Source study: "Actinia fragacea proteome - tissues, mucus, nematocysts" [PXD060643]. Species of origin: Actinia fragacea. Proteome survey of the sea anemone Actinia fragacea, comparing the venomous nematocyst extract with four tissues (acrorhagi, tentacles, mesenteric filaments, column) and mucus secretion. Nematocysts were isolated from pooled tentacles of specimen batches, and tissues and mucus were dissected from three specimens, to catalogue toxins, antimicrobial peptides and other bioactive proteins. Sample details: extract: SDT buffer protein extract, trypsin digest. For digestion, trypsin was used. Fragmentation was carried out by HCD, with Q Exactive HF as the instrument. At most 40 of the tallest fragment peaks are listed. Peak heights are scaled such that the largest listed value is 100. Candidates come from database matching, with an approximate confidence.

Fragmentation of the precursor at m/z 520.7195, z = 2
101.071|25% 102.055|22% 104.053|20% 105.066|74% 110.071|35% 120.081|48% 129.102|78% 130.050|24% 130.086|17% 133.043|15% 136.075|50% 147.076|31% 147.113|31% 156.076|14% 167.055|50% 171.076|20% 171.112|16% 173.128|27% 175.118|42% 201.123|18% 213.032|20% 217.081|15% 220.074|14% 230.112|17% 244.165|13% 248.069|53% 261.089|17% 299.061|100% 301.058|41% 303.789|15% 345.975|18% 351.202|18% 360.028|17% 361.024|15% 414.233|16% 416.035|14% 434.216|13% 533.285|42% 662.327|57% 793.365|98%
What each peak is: 175.118 is y1 | 434.216 is y3 | 533.285 is y4 | 662.327 is y5 | 793.365 is y6 | 248.069 is b2 | 220.074 is a2 | 101.071 is immonium Q | 102.055 is immonium E | 104.053 is immonium M | 133.043 is immonium C(cam)
Peptide candidates:
* SC[Carbamidomethyl]MEVQMR 99%
Cleavages seen: 5 of 7; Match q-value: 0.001; Observed mass: 1039.424 Da; Residues whose order the peaks leave open: S1-C2, Q6-M7